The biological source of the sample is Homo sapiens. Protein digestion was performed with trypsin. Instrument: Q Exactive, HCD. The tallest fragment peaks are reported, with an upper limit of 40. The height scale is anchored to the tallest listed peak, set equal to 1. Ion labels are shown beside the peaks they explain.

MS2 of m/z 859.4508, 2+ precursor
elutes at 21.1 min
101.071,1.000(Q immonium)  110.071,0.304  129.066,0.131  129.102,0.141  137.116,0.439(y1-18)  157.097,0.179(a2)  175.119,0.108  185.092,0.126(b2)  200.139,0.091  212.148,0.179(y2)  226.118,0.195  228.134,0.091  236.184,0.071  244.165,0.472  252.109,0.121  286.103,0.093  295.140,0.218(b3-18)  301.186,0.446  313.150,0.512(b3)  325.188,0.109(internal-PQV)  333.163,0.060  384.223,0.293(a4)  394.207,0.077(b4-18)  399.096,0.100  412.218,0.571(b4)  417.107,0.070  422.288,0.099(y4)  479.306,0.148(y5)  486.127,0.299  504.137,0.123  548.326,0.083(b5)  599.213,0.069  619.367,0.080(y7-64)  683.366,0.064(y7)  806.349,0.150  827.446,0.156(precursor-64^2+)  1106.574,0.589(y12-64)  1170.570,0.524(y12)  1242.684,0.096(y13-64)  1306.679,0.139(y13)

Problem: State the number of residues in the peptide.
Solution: 17 residues in total.

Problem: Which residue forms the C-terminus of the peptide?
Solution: Lysine (K).

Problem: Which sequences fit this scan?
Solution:
  SPQVK(+8.01)PASTMGM(+15.99)GPLGK(+8.01): highly likely
  SPQVK(+8.01)PASTM(+15.99)GMGPLGK(+8.01): less likely
Positional isomers that this scan does not fully resolve.

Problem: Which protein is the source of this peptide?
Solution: Treacle protein (TCOF1, Q13428), residues 503 to 519.

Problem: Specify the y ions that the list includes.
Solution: y2, y4, y5, y7, y12 and y13.

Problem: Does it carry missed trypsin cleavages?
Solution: The peptide contains none.

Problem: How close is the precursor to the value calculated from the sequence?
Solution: Since the calculated m/z is 859.4510, the error works out to -0.2 ppm.